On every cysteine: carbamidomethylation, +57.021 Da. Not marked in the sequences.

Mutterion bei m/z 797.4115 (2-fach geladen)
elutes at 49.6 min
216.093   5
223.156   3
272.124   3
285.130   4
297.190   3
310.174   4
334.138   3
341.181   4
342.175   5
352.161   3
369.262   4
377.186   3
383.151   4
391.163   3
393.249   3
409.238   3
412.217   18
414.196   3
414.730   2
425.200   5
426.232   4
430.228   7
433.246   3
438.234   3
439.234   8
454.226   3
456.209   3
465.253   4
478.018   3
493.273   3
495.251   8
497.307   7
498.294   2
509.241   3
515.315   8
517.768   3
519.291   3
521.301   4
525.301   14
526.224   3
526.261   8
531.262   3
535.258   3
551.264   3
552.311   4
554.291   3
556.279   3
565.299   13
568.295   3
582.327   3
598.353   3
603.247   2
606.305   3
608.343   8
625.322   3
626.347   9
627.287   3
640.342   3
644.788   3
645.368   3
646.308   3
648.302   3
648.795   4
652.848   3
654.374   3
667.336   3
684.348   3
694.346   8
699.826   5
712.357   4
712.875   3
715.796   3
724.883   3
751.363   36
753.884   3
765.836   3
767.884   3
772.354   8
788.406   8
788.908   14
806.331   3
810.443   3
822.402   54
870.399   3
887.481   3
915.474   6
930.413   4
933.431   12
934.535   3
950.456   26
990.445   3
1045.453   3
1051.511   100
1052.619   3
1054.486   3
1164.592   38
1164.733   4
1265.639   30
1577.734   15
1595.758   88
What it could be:
1. AGSLTITQAGETMSVK | firm
PTMs: none
Theoretical neutral mass: 1592.8080 Da
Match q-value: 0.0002
Neutral mass: 1592.808 Da
Order not shown by the fragments: A1-L4, T12-K16
Fragment matches: {"b5-H2O": 412.217, "b5": 430.228, "b6-H2O": 525.301, "y10 2+": 526.261, "y5": 565.299, "b7-H2O": 626.347, "y6": 694.346, "y7": 751.363, "p-H2O 2+": 788.406, "p-NH3 2+": 788.908, "y8": 822.402, "y9-NH3": 933.431, "y9": 950.456, "y10": 1051.511, "y11": 1164.592, "y12": 1265.639}

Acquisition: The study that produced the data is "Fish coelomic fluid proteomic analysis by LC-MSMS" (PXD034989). Digestion of the proteins employed trypsin. Acquisition was done on timsTOF Pro.